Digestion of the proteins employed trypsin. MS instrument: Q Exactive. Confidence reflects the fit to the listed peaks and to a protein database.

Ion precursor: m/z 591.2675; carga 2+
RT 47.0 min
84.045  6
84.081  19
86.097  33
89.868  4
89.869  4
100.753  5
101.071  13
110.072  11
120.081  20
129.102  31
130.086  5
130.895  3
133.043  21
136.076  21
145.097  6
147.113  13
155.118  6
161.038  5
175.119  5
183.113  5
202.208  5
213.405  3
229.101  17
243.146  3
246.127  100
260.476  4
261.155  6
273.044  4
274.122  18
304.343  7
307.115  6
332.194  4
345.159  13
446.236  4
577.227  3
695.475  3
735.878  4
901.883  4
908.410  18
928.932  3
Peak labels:
147.11  y(1) +K
261.16  y(2) +N
332.19  y(3) +A
446.24  y(4) +N
908.41  y(8)
274.12  b(2) +C(+57.02)L
345.16  b(3) +A
129.10  y(1)-18
130.09  y(1)-17
243.15  y(2)-18
133.04  a(1)
246.13  a(2)
84.05  immonium E-18
84.08  immonium K-17
86.10  immonium L/I
120.08  immonium F
Possible sequences:
  C(+57.02)LADFENANK (prob. 99%)
Formula: C49H76N14O18S
Precursor error: +1.8 ppm
Explained intensity: 67%
Bond coverage: 6 of 9
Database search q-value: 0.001
Neutral mass: 1180.520 Da
Order taken from the database: C1-L2, D4-E6